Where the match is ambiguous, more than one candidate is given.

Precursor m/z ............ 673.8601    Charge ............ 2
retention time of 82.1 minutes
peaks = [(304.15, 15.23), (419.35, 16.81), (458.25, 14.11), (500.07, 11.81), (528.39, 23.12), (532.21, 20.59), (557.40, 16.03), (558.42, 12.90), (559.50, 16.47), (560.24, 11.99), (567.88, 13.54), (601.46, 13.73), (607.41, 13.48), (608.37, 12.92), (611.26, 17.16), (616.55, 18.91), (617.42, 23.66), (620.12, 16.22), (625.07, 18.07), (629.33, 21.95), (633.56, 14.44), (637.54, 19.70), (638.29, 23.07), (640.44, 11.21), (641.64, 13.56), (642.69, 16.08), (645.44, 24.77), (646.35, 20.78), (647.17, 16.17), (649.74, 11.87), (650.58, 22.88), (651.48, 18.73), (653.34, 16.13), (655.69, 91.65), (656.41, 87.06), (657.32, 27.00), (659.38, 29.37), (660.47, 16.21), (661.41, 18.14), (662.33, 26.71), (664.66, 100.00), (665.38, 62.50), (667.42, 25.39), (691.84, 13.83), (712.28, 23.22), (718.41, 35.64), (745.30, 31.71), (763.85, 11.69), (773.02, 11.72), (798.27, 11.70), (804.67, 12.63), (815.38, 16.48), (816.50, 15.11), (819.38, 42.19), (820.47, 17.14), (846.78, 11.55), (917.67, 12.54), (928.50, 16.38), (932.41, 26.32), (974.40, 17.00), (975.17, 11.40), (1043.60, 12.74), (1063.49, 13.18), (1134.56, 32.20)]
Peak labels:
| m/z | ion |
|---|---|
| 304.15 | y2 +ER |
| 532.21 | y4 +LD |
| 718.41 | y5 +W |
| 819.38 | y6 +T |
| 932.41 | y7 +L |
| 1063.49 | y8 +M |
| 1134.56 | y9 +A |
| 567.88 | y9++ |
| 528.39 | b5 |
| 629.33 | b6 +T |
| 815.38 | b7 +W |
| 928.50 | b8 +L |
| 1043.60 | b9 +D |
| 611.26 | b6-H2O |
| 664.66 | prec-H2O++ |
| 820.47 | y6 isotope |
First choice: VLAMLTWLDER, probability 99%
Elemental formula: C61H99N15O17S; Precursor error: -0.6 ppm; Bonds covered: 8 of 10; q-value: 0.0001; Protein match: Beta-1,3-galactosyltransferase 6 (B3galt6, Q91Z92); Stretches of unproven order: V1-L2, E10-R11

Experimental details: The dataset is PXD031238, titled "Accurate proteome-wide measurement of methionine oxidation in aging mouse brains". Organism: Mus musculus. Digest: trypsin. Measured on Orbitrap Fusion Lumos (CID). Fragments were measured at unit resolution, so match them within 0.5 m/z.